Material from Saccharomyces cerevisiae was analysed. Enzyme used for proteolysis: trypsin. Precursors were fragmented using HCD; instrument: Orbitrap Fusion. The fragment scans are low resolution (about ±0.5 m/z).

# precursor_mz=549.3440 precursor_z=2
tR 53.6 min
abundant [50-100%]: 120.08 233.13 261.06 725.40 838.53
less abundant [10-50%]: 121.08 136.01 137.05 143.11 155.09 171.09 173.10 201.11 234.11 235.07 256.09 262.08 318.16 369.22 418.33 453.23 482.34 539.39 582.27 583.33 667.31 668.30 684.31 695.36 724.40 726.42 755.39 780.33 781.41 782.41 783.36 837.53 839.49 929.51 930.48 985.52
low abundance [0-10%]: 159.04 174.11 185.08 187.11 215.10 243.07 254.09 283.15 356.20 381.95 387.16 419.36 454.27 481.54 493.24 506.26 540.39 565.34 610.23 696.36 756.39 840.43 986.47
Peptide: LFLGQGLITK[Label:13C(6)15N(2)]
ID confidence: 99%
Modifications: a heavy SILAC label on K10
Chemical formula: C46[13C]6H88N10[15N]2O13
Calculated mass: 1096.6736 Da
Mass error: -0.1 ppm
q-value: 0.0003
Protein: Reticulon-like protein 1 (RTN1, Q04947)
Taxon: Saccharomyces cerevisiae
Measured neutral mass: 1096.673 Da
Residues whose order the peaks leave open: L1-F2
Annotation: {"imm(F)": 120.08, "y1-H2O": 137.05, "y1": 155.09, "a2": 233.13, "b2-H2O": 243.07, "y2": 256.09, "b2": 261.06, "b3-H2O": 356.20, "y3": 369.22, "y4": 482.34, "y5": 539.39, "y6": 667.31, "y7": 724.40, "y8": 837.53}